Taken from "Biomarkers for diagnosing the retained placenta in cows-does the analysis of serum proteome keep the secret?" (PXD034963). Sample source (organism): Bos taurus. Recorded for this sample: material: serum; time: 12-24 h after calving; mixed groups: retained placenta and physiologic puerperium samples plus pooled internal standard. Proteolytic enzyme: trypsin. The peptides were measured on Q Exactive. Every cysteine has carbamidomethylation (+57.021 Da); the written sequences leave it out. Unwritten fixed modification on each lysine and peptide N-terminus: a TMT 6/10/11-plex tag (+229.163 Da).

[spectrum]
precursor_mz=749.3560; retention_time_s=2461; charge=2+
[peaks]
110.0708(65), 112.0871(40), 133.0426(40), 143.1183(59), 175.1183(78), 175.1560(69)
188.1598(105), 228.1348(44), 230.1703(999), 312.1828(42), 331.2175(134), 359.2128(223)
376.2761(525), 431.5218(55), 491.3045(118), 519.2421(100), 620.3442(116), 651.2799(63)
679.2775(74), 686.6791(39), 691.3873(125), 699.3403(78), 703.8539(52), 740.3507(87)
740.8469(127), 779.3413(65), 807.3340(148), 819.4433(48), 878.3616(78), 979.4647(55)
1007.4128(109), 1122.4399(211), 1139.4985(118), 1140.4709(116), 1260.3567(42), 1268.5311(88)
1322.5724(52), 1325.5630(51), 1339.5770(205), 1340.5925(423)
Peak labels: 133.0426 = immonium C(cam); 230.1703 = tag ion; 331.2175 = a1+; 359.2128 = b1+; 376.2761 = y1+; 491.3045 = y2+; 519.2421 = b2+; 620.3442 = y3+; 651.2799 = a3+; 679.2775 = b3+; 691.3873 = y4+; 740.3507 = prec-H2O++; 740.8469 = prec-NH3++; 779.3413 = a4+; 807.3340 = b4+; 819.4433 = y5+; 878.3616 = b5+; 979.4647 = y6+; 1007.4128 = b6+; 1122.4399 = b7+; 1139.4985 = y7+
Plausible peptides:
  ECCQAEDK (confidence 99%)
Chemical formula: C54[13C]8H102N14[15N]2O22S2 | Precursor error: -2.0 ppm | Share of listed intensity explained: 68% | Protein match: Albumin (ALB, P02769) | Position in protein: 190-197 | Peptide ends: one end was not made by the enzyme